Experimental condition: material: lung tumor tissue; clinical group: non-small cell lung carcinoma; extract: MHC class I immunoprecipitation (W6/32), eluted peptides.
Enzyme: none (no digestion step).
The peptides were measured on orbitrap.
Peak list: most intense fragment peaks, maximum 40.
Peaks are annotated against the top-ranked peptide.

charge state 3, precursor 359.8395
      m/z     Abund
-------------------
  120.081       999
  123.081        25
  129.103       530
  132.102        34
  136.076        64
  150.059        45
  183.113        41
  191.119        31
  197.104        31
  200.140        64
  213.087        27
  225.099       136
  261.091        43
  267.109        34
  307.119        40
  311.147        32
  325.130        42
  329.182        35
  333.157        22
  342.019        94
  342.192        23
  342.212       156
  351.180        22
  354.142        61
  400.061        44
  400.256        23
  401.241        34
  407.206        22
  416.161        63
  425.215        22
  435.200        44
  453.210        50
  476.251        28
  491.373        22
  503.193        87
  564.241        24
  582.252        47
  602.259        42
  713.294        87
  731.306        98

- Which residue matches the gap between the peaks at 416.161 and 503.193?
  A residue mass of 87.032, that of serine (S), matches the observed gap of 87.032.

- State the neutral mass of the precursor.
  1076.497 Da, obtained as 3 × (m/z − 1.00728).

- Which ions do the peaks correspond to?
  120.081: imm. F
150.059: y1
191.119: a2
197.104: internal SH-CO
200.140: internal AK
225.099: internal SH
261.091: y2-H2O
267.109: internal HE
329.182: internal AKE
354.142: internal SHE
416.161: y3
453.210: internal EVSH
476.251: b4
503.193: y4
602.259: y5
713.294: y6-H2O
731.306: y6

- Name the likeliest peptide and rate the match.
  FAKEVSHEM, confident, 99%

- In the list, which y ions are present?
  y1, y3, y4, y5 and y6.

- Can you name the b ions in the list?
  b4.

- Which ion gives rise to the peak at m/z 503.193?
  m/z 503.193, ion y4, the last 4 residues (SHEM), charge 1+.

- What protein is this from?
  mRNA-capping enzyme (RNGTT, O60942), residues 429 to 437.